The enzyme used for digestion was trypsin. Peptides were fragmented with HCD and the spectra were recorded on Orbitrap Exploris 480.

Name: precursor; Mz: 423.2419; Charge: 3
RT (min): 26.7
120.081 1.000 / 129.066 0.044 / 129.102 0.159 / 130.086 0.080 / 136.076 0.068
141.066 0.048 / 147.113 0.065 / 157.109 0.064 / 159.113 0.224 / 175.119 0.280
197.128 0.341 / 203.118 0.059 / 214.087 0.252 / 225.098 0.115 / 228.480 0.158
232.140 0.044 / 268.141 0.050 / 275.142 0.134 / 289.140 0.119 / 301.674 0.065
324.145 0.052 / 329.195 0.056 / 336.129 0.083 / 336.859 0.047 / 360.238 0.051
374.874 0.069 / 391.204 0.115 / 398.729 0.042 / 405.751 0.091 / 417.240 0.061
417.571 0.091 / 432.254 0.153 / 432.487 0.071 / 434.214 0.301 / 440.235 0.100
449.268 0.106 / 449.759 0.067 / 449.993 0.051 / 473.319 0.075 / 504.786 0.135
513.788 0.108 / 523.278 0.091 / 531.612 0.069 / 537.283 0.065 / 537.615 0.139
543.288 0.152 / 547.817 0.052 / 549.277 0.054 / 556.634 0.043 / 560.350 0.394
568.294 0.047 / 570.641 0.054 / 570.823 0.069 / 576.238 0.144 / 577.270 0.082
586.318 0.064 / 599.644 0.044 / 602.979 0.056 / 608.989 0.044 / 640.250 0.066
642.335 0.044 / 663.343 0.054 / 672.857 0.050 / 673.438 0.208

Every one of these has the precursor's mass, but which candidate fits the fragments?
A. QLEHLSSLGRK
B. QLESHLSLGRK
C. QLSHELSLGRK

QLESHLSLGRK, listed as B.

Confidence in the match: near certain
Fragment matches: y1-18 = 129.102; y1-17 = 130.086; y1 = 147.113; b5-18(2+) = 289.140; y3 = 360.238; y7(2+) = 405.751; precursor-18(3+) = 417.240; precursor-17(3+) = 417.571; y8(2+) = 449.268; y4 = 473.319; y9-18(2+) = 504.786; y9(2+) = 513.788; y5 = 560.350; b5-18 = 577.270; y6 = 673.438